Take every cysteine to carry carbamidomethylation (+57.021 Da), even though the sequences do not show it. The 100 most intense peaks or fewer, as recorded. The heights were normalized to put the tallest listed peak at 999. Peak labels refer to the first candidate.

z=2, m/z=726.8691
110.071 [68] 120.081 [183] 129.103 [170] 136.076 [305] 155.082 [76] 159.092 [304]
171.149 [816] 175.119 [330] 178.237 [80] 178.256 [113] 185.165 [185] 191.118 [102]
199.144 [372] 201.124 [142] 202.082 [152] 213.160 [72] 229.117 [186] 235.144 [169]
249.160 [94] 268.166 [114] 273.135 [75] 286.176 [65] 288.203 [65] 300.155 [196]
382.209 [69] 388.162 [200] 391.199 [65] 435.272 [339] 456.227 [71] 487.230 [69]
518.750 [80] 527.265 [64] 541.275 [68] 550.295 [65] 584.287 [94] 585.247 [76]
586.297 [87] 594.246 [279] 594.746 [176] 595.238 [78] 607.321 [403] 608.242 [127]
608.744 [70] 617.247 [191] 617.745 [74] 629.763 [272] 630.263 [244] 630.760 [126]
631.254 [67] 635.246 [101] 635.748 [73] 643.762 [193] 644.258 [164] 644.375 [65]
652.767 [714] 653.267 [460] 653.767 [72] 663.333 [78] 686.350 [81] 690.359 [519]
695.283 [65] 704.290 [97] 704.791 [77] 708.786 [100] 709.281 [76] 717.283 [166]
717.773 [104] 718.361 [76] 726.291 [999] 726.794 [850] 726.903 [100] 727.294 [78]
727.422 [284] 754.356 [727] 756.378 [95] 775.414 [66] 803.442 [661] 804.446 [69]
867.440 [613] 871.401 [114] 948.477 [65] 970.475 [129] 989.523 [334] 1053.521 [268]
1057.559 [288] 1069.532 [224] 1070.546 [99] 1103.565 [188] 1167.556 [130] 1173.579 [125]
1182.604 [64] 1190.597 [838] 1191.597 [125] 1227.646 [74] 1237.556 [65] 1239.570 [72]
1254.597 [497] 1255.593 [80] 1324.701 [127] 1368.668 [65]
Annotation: 175.119 -> y1 | 288.203 -> y2 | 435.272 -> y3 | 550.295 -> y4 | 607.321 -> y5 | 754.356 -> y6 | 867.440 -> y7 | 1053.521 -> y8 | 527.265 -> y8^2+ | 1167.556 -> y9 | 584.287 -> y9^2+ | 1254.597 -> y10 | 199.144 -> b2 | 286.176 -> b3 | 586.297 -> b5 | 690.359 -> y6-CH4SO | 803.442 -> y7-CH4SO | 989.523 -> y8-CH4SO | 518.750 -> y8-NH3^2+ | 1103.565 -> y9-CH4SO | 1190.597 -> y10-CH4SO | 1237.556 -> y10-NH3 | 268.166 -> b3-H2O | 382.209 -> b4-H2O | 171.149 -> a2 | 718.361 -> precursor-NH3^2+ | 388.162 -> int SNW | 487.230 -> int VSNW | 120.081 -> imm(F) | 159.092 -> imm(W) | 804.446 -> y7-CH4SO isotope | 1191.597 -> y10-CH4SO isotope | 1255.593 -> y10 isotope
Match: VVSNWIM(+15.99)GDFLR [secure, 99%]
Precursor error: +0.4 ppm | Share of listed intensity explained: 45% | Bonds covered: 10 of 11 | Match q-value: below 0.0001 | Neutral mass: 1451.724 Da | Order taken from the database: none
Probable second peptide in the scan: VEALVAAGVDAIVVDTAHGQSR/3 at m/z 726.72, with 229.117 -> b2 | 300.155 -> b3 | 756.378 -> y7 | 871.401 -> y8 | 970.475 -> y9

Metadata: Sampled organism(s): Moorella thermoacetica ATCC 39073. The digestion used trypsin. Peptides were fragmented with HCD and the spectra were recorded on Orbitrap Fusion Lumos.